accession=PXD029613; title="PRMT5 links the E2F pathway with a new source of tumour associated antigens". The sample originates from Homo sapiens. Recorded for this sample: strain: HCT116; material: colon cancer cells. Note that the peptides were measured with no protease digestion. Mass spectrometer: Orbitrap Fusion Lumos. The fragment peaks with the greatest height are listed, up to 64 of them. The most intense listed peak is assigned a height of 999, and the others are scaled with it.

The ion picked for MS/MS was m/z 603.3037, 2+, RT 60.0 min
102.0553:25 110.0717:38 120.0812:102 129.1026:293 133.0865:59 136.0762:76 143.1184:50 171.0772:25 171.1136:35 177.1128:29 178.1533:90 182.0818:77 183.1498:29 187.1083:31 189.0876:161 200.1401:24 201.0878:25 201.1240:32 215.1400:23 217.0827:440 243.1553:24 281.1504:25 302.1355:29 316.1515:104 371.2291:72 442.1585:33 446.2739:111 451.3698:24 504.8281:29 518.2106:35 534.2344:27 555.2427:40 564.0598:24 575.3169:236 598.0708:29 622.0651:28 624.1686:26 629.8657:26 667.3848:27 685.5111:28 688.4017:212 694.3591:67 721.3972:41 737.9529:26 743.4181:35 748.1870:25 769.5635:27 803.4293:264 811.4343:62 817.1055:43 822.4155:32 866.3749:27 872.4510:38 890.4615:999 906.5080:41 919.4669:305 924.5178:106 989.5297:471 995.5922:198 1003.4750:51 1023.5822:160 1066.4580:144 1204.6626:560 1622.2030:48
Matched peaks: 446.27: y4+, 575.32: y5+ +E, 688.40: y6+ +I, 803.43: y7+ +D, 890.46: y8+ +S, 989.53: y9+ +V, 217.08: b2+ +SE, 316.15: b3+ +V, 518.21: b5+ +SD, 1003.48: b9+, 872.45: y8-H2O+, 189.09: a2+, 187.11: internal-VS, 302.14: internal-VSD, 102.06: E immonium
Top candidate: SEVSDIESRIA
Certainty: almost certain
PTMs: none; Molecular formula: C49H84N14O21; Explained intensity: 48%; Backbone bonds with an ion: 7 of 10; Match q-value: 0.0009; Protein match: Melanophilin (MLPH, Q9BV36); Measured neutral mass: 1204.593 Da; Residues the ladder does not order: S1-E2, S8-R9, I10-A11